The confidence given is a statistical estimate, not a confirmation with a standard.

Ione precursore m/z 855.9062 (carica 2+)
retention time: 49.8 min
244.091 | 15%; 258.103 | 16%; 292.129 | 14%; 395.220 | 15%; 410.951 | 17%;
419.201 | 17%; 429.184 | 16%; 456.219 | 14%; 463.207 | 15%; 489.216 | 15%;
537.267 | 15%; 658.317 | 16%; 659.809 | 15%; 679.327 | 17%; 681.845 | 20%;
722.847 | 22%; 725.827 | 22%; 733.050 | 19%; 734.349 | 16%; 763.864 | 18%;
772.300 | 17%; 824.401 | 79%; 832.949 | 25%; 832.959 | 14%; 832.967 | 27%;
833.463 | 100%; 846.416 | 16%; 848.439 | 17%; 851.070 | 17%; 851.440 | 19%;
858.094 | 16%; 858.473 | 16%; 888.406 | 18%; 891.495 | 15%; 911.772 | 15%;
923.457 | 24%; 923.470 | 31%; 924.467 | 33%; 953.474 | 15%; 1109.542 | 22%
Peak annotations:
ion	m/z
y6	824.401
y7 +V	923.470
y8 +W	1109.542
y7 iso1	924.467
Leading candidate: IMNENWVFIEQC[Carbamidomethyl]K
Confidence in the match: 0.90
Calculated monoisotopic mass: 1709.7905 Da
Bond coverage: 3 of 12
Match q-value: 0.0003
From protein: Thermosome subunit alpha (NEF87_003649, A0ABY6HV21)
Protein positions: 355-367
Residues the ladder does not order: I1-N5, F8-K13

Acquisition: Sample: Candidatus Lokiarchaeum ossiferum. Experimental condition: material: formaldehyde-crosslinked cell lysate; treatment: IgG beads (control); extract: immunoprecipitation, on-bead digest. Peptides were produced with trypsin as the protease. Instrument used: timsTOF HT.